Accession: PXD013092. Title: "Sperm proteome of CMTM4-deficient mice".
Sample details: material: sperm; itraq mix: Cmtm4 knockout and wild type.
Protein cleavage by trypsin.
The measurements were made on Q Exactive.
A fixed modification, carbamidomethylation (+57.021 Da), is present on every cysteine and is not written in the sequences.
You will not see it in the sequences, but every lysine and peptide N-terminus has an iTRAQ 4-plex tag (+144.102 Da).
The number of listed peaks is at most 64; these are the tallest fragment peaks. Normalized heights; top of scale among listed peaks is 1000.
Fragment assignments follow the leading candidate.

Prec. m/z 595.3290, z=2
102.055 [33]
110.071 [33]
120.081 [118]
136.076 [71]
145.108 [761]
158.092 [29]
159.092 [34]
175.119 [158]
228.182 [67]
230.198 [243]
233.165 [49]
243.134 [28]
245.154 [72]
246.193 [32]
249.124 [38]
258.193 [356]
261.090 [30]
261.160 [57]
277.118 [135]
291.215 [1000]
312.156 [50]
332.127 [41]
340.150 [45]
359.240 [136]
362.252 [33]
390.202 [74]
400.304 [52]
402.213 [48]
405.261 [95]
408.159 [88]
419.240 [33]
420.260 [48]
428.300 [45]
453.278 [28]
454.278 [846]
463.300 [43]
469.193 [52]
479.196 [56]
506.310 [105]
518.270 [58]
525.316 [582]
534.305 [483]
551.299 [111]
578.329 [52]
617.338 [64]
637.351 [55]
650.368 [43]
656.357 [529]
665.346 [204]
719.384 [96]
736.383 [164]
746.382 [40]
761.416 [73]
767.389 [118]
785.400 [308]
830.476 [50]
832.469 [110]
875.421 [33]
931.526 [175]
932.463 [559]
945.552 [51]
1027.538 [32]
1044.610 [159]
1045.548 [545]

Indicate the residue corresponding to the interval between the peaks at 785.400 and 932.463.
Here the gap is 147.063, a match for phenylalanine (F) with its residue mass of 147.068.

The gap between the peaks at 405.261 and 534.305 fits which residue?
The interval measures 129.044 and matches glutamate (E), residue mass 129.043.

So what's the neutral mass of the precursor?
1188.643 Da [(m/z − 1.00728) × 2].

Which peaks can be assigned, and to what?
y1 +K = 291.22, y2 +Y = 454.28, y3 +A = 525.32, y4 +M = 656.36, y5 +E = 785.40, y6 +F = 932.46, b1 +L = 258.19, b2 +F = 405.26, b3 +E = 534.31, b4 +M = 665.35, b5 +A = 736.38, y5-H2O = 767.39, a1 = 230.20, a3 = 506.31, a4 = 637.35, FE-CO internal = 249.12, EM internal = 261.09, FE internal = 277.12, EMA internal = 332.13, FEM internal = 408.16, FEMA internal = 479.20, imm. E = 102.06, imm. F = 120.08, imm. Y = 136.08, cleaved tag = 145.11

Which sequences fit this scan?
LFEMAYK (prob. 0.99)

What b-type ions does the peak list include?
b1, b2, b3, b4 and b5.

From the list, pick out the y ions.
y1, y2, y3, y4, y5 and y6.